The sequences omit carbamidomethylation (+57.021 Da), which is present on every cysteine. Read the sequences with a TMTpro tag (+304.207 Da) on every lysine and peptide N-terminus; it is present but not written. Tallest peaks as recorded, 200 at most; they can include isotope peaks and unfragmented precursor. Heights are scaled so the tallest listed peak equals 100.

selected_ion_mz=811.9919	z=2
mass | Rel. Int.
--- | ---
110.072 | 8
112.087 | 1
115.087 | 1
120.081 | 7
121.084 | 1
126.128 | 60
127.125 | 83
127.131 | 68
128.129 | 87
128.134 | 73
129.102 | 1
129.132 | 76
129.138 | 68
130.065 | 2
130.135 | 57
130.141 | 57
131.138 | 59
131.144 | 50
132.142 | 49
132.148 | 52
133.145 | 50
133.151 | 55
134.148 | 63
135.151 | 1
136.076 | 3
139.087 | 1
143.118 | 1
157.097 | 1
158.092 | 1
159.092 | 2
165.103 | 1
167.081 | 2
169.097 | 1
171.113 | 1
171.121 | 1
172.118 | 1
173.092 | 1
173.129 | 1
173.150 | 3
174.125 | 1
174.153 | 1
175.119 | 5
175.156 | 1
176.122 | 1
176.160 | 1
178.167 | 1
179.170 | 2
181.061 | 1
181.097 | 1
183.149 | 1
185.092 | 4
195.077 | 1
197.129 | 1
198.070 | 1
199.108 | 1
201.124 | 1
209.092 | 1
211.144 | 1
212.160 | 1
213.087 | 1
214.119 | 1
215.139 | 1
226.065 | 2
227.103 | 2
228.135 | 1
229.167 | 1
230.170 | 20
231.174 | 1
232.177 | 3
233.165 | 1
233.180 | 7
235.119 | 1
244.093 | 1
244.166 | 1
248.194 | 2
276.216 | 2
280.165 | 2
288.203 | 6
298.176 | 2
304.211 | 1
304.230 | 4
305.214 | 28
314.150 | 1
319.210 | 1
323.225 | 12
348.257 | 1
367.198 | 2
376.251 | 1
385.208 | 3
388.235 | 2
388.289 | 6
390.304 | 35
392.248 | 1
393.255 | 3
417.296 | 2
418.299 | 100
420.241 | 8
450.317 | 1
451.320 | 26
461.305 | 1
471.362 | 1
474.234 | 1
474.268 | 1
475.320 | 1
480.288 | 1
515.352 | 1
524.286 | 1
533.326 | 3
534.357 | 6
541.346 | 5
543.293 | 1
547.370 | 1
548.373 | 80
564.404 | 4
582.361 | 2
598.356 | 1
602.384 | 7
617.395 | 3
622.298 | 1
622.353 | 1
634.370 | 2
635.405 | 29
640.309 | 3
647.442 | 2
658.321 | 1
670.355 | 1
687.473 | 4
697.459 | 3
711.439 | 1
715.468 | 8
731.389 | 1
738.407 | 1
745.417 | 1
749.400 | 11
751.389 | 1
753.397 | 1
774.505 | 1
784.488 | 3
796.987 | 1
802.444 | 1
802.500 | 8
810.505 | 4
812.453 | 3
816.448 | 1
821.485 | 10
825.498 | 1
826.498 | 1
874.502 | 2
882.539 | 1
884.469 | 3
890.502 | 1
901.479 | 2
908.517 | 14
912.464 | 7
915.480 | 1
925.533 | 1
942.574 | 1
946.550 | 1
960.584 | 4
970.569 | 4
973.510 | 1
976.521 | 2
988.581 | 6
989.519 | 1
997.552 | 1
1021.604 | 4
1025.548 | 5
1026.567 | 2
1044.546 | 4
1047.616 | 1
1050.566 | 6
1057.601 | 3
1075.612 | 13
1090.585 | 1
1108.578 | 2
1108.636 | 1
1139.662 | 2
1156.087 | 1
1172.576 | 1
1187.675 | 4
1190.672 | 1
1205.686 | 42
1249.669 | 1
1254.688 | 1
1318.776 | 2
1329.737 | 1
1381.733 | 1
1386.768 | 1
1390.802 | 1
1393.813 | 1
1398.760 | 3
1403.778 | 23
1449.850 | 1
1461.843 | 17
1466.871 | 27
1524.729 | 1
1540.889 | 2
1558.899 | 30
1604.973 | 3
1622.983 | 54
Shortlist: {"LPSLSWSPK": "secure, 99%"}
Formula: C64[13C]14H125N13[15N]4O19
Calculated mass: 1621.9689 Da
Error: +0.2 ppm
Explained intensity: 81%
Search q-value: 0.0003
From protein: Protein AHNAK2 isoform X1 (AHNAK2, A0A9F5IB33)
Position in protein: 3225-3233
Order taken from the database: none
Fragment ions: reporter at 126.128, reporter at 127.125, reporter at 127.131, reporter at 128.129, reporter at 128.134, reporter at 129.132, reporter at 129.138, reporter at 130.135, reporter at 130.141, reporter at 131.138, reporter at 131.144, reporter at 132.142, reporter at 132.148, reporter at 133.145, reporter at 133.151, reporter at 134.148, reporter at 135.151, int PS-CO at 157.097, immonium W at 159.092, int PS-H2O at 167.081, int SL-CO at 173.129, int PS at 185.092, int SL at 201.124, int PSL-H2O at 280.165, int PSL at 298.176, intact tag at 305.214, int PSLS at 385.208, a1 at 390.304, b1 at 418.299, y1 at 451.320, int SLSW at 474.234, b2 at 515.352, y2 at 548.373, b3 at 602.384, y3-H2O at 617.395, y3 at 635.405, int PSLSWS at 658.321, a4 at 687.473, b4-H2O at 697.459, b4 at 715.468, a5 at 774.505, b5-H2O at 784.488, b5 at 802.500, y4 at 821.485, y5-H2O at 890.502, y5 at 908.517, a6 at 960.584, b6-H2O at 970.569, b6 at 988.581, y6 at 1021.604, a7 at 1047.616, b7-H2O at 1057.601, b7 at 1075.612, y7 at 1108.636, y8-H2O at 1187.675, y8 at 1205.686, p at 1622.983

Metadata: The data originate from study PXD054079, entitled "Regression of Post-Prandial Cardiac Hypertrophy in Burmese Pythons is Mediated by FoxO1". Sample from Python bivittatus. Digestion was done with trypsin. Spectra from Q Exactive HF-X. Peaks come from MaxQuant's processed lists, in which most multiply charged fragments are given as 1+.